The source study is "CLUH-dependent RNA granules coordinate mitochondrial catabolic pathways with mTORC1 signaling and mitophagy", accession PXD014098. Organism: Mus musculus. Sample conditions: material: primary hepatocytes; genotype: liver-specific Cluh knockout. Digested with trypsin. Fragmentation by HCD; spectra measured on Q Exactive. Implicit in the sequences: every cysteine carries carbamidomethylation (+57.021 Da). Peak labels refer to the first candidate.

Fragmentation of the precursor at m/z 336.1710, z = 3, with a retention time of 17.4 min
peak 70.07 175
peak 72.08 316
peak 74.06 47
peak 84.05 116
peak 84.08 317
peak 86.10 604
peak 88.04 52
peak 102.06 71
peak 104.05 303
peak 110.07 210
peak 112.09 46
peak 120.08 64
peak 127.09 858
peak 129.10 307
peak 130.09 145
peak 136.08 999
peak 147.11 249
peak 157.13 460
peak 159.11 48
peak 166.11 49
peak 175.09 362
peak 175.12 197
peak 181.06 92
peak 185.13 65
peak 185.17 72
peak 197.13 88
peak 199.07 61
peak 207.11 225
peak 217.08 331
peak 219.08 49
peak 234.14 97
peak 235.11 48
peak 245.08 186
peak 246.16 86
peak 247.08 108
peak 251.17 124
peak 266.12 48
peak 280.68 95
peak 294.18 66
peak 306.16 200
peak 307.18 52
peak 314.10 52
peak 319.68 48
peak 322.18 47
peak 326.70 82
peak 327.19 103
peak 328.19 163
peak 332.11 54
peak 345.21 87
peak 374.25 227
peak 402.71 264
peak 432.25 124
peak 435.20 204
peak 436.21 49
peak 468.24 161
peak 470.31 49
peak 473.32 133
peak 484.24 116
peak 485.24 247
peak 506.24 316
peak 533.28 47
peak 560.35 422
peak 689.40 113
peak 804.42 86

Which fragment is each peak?
147.11 -> y1 +K | 74.06 -> y1^2+ | 374.25 -> y3 +AR | 473.32 -> y4 +V | 560.35 -> y5 +S | 280.68 -> y5^2+ | 689.40 -> y6 +E | 804.42 -> y7 +D | 402.71 -> y7^2+ | 468.24 -> y8^2+ +M | 129.10 -> y1-18 | 130.09 -> y1-17 | 175.09 -> a2 | 314.10 -> internal DES-18 | 332.11 -> internal DES | 72.08 -> imm. V | 84.05 -> imm. E-18 | 84.08 -> imm. K-17 | 88.04 -> imm. D | 102.06 -> imm. E | 104.05 -> imm. M | 112.09 -> imm. R-17

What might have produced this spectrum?
- AMDESVARK 0.99